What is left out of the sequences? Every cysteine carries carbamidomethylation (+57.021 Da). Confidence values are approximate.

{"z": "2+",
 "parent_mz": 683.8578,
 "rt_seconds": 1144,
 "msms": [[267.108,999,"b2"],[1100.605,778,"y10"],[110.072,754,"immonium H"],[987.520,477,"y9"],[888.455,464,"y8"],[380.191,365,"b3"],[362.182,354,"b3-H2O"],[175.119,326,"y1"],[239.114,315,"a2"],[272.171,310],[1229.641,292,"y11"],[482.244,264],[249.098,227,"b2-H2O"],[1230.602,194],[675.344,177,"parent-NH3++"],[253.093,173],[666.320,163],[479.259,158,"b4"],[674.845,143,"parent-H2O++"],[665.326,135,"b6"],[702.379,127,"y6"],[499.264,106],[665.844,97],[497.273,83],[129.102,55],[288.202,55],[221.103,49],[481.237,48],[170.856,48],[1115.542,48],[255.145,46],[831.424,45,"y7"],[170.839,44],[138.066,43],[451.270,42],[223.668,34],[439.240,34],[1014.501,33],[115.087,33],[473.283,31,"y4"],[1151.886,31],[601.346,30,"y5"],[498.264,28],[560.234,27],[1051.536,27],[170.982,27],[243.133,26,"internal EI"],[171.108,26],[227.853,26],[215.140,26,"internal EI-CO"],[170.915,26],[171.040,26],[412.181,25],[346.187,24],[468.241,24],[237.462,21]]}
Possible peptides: {"HEIVGETQNLAR": "98%"}
Modified residues: none
Elemental formula: C57H95N19O20
Calculated monoisotopic mass: 1365.7001 Da
Precursor mass error: +0.7 ppm
Share of listed intensity explained: 73%
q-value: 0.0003
Protein match: Uncharacterized protein (PSYICH_LOCUS7382, A0A9P0GE83)
Position in protein: 227-238
Stretches of unproven order: N9-A11

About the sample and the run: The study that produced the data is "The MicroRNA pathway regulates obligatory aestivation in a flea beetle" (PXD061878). Organism: Psylliodes chrysocephalus. The sample: material: whole body, adult females (pool of 4). Proteins were proteolysed with trypsin. How were the spectra acquired? On Q Exactive, using HCD.